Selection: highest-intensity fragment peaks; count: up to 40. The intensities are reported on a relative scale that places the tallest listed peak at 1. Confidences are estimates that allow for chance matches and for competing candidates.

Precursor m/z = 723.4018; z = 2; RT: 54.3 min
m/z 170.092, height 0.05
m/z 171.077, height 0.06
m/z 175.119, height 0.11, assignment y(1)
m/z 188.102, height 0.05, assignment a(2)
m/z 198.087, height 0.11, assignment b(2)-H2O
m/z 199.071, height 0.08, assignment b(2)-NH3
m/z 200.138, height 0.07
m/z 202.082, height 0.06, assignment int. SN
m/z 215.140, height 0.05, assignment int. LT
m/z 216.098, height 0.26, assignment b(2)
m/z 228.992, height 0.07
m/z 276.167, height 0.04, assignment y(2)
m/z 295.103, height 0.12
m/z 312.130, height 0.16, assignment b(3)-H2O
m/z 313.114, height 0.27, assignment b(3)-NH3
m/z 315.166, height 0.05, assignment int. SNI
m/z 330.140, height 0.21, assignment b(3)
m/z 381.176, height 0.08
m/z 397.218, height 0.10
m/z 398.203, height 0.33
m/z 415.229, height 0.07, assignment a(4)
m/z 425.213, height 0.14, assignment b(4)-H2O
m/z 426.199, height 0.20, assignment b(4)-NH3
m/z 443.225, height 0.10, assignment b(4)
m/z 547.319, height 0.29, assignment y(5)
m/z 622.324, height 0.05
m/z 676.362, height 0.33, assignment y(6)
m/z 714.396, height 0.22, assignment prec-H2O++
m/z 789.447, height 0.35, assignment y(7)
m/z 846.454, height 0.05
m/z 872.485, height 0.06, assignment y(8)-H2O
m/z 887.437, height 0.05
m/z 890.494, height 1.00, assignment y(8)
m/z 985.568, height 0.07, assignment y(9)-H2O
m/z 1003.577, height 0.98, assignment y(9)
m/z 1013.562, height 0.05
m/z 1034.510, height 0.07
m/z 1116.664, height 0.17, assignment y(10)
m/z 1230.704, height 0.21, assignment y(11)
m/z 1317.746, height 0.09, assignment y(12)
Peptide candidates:
#1 QSNILTIEGTLTR (prob. 99%)
Modifications: none
Intensity explained: 83%
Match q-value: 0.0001
Precursor neutral mass: 1444.789 Da

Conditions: Recorded for this sample: organism: Metallosphaera javensis; material: whole cells; treatment: none (host monoculture). Proteolysis was carried out with trypsin. Fragmentation was carried out by HCD, with Orbitrap Exploris 480 as the instrument.